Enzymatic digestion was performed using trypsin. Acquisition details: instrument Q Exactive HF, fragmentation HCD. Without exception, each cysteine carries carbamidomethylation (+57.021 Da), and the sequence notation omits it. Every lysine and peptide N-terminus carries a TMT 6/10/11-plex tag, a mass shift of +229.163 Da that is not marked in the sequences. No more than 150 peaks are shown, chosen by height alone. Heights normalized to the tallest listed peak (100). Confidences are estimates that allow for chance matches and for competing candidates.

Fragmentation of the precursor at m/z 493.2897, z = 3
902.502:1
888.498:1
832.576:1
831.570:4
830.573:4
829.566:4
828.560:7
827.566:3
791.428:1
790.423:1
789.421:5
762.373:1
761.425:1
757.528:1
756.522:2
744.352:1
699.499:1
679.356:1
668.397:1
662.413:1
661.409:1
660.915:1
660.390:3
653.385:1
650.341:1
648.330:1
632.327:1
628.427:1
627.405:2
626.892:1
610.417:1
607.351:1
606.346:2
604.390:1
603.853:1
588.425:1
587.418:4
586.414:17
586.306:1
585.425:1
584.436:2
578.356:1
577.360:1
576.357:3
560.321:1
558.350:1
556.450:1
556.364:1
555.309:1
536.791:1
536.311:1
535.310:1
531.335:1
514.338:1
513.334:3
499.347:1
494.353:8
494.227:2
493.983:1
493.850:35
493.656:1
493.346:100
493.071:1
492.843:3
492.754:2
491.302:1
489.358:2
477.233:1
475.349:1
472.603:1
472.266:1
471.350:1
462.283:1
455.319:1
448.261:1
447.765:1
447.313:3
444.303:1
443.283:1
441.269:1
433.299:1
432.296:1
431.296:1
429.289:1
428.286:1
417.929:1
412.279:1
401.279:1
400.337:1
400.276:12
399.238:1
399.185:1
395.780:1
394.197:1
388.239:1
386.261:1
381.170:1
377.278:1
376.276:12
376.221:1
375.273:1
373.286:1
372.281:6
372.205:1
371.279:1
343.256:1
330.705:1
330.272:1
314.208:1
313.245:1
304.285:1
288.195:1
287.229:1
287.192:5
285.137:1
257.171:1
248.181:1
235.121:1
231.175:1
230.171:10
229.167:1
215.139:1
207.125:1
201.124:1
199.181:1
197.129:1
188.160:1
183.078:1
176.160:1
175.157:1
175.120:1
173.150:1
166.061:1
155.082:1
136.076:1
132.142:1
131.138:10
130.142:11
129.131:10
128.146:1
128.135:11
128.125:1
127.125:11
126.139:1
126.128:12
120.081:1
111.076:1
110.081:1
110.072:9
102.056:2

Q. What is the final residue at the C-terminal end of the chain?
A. Lysine, i.e. K.

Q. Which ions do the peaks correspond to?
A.
m/z 376.28: y1
m/z 447.31: y2
m/z 576.36: y3
m/z 343.26: b1
m/z 444.30: b2
m/z 531.34: b3
m/z 789.42: b5
m/z 902.50: b6
m/z 558.35: y3-H2O
m/z 761.43: a5
m/z 102.06: imm(E)
m/z 230.17: tag ion
m/z 126.13: reporter ion
m/z 127.13: reporter ion
m/z 128.13: reporter ion
m/z 128.14: reporter ion
m/z 129.13: reporter ion
m/z 130.14: reporter ion
m/z 131.14: reporter ion
m/z 132.14: reporter ion isotope
m/z 231.18: tag ion isotope
m/z 377.28: y1 isotope
m/z 577.36: y3 isotope
m/z 790.42: b5 isotope
m/z 791.43: b5 2nd isotope

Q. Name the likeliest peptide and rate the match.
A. LTSEEIEAK
Estimated probability: 0.99

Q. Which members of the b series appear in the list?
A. b1, b2, b3, b5 and b6.

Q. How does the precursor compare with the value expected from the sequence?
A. Compared with the calculated m/z (493.2886), the error amounts to +2.1 ppm.